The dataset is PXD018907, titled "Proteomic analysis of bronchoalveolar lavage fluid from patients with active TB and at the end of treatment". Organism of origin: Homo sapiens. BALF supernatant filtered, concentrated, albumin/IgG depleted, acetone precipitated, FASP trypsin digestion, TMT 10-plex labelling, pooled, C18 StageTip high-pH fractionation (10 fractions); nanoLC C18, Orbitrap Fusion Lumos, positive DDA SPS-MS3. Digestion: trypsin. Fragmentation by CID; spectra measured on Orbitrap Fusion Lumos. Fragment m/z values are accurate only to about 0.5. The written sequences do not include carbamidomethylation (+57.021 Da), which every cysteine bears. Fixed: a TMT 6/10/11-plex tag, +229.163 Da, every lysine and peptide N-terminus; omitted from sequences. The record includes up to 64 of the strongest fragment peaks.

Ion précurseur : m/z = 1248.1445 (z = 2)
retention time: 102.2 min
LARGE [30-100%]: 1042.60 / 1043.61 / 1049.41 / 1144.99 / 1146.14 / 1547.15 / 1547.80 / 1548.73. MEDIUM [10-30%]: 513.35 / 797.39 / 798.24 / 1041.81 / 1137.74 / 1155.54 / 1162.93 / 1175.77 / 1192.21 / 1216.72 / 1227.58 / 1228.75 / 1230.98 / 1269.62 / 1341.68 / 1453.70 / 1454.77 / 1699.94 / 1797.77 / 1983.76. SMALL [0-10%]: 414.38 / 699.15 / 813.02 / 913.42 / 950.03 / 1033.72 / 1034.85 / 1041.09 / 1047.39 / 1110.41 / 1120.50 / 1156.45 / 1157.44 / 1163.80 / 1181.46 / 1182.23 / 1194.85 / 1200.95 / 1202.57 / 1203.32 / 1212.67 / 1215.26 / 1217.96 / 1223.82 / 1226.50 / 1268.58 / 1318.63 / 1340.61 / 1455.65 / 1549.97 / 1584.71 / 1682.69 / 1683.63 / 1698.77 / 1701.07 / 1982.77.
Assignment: AIVWNNDLLWEDYEEK (0.99)
Modifications: only the fixed ones
Precursor error: -1.7 ppm
Share of listed intensity explained: 26%
Bonds covered: 8 of 15
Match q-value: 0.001
From protein: Bridging integrator 2 (BIN2, Q9UBW5)
Protein positions: 101-116
Observed mass: 2494.274 Da
Assigned peaks:
b(2): 414.38
b(3): 513.35
y(4): 797.39
y(4) iso1: 798.24
y(14)(2+): 1041.81
b(7): 1042.60
b(8)-H2O: 1137.74
b(8): 1155.54
b(8) iso1: 1156.45
y(7): 1227.58
b(9): 1268.58
y(8): 1340.61
y(9): 1453.70
b(10): 1454.77
b(10) iso1: 1455.65
y(11): 1682.69
y(11) iso1: 1683.63
b(12): 1698.77
y(13): 1982.77